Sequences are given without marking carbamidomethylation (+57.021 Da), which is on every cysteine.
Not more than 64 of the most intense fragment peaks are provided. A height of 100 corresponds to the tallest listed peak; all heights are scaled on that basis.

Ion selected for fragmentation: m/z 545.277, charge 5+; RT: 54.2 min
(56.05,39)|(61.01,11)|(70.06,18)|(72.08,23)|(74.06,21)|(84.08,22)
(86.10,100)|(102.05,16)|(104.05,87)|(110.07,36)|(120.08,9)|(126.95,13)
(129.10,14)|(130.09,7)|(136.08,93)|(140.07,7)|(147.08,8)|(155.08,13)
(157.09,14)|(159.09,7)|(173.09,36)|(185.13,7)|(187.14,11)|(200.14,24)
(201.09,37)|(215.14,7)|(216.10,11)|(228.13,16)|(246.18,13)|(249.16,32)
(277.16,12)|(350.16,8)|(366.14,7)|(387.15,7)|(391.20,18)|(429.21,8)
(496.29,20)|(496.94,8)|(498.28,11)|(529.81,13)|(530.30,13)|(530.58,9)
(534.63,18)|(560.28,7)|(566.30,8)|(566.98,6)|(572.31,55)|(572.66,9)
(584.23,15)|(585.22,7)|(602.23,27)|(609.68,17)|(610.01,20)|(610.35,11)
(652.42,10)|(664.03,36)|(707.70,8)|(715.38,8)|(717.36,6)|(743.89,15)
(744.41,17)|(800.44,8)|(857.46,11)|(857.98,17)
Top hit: AEEGNTMYINIGPHHPATHGVLHVK [0.99]
Modified residues: none
Chemical formula: C120H184N36O35S
Calculated monoisotopic mass: 2721.3446 Da
Explained intensity: 67%
Source protein: NADH dehydrogenase, subunit CD (Ubiquinone) (nuoCD, I3R386)
Residues: 180-204
Observed mass: 2721.349 Da
Peaks accounted for:
(56.05,39) ?|(61.01,11) ?|(70.06,18) imm P|(72.08,23) imm V|(74.06,21) y1²⁺|(84.08,22) imm K-NH3
(86.10,100) imm L/I|(102.05,16) imm E|(104.05,87) imm M|(110.07,36) imm H|(120.08,9) ?|(126.95,13) ?
(129.10,14) y1-H2O|(130.09,7) y1-NH3|(136.08,93) imm Y|(140.07,7) ?|(147.08,8) ?|(155.08,13) GP internal
(157.09,14) ?|(159.09,7) ?|(173.09,36) a2|(185.13,7) ?|(187.14,11) ?|(200.14,24) IN-CO internal
(201.09,37) b2|(215.14,7) ?|(216.10,11) ?|(228.13,16) IN internal|(246.18,13) y2|(249.16,32) YI-CO internal
(277.16,12) YI internal|(350.16,8) ?|(366.14,7) ?|(387.15,7) b4|(391.20,18) YIN internal|(429.21,8) ?
(496.29,20) ?|(496.94,8) ?|(498.28,11) ?|(529.81,13) y10²⁺|(530.30,13) ?|(530.58,9) ?
(534.63,18) ?|(560.28,7) ?|(566.30,8) ?|(566.98,6) ?|(572.31,55) ?|(572.66,9) ?
(584.23,15) b6-H2O|(585.22,7) b6-NH3|(602.23,27) b6|(609.68,17) y17³⁺|(610.01,20) ?|(610.35,11) ?
(652.42,10) y6|(664.03,36) y18³⁺|(707.70,8) y19³⁺|(715.38,8) y13²⁺|(717.36,6) ?|(743.89,15) y14²⁺
(744.41,17) ?|(800.44,8) y15²⁺|(857.46,11) y16²⁺|(857.98,17) ?

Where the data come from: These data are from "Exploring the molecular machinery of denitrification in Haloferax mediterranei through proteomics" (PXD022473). The specimen is from Haloferax mediterranei ATCC 33500. Sample conditions: strain: R-4 (ATCC 33500); material: membrane fraction (detergent micelles); genotype: wild type; treatment: anaerobic with 50 mM nitrate (denitrifying); time: 6 days anaerobic incubation; medium: 20% salt water with 0.5% yeast extract; extract: Triton X-100 solubilised membrane proteins; method: reversed-phase peptide LC, positive ESI QTOF, Auto MS/MS. The proteins were cleaved with trypsin. The method of fragmentation was CID.